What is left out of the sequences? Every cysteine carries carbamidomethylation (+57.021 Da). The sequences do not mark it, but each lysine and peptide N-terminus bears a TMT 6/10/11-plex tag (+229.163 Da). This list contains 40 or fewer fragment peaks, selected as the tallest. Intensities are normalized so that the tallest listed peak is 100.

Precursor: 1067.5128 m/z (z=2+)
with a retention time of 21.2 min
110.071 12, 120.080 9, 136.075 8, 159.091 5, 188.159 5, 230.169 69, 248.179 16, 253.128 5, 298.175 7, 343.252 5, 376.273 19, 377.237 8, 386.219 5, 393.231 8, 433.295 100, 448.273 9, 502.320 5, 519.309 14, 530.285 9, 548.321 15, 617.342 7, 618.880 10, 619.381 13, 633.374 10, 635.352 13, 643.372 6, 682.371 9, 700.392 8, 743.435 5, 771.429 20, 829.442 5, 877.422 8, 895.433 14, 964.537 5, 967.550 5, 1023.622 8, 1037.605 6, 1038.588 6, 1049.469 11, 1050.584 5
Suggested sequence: FAAYFQQGDMESN(-nh3)GK
Probability correct: 0.70
Alternatives: none
Neutral mass: 2133.011 Da
Assigned peaks: 120.080 F immonium, 136.075 Y immonium, 230.169 cleaved tag, 376.273 y(1), 377.237 b(1), 433.295 y(2), 448.273 b(2), 519.309 b(3), 617.342 y(4), 682.371 b(4), 829.442 b(5), 877.422 y(6), 1049.469 y(8)

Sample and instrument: For digestion, trypsin was used. Peptide fragmentation: HCD.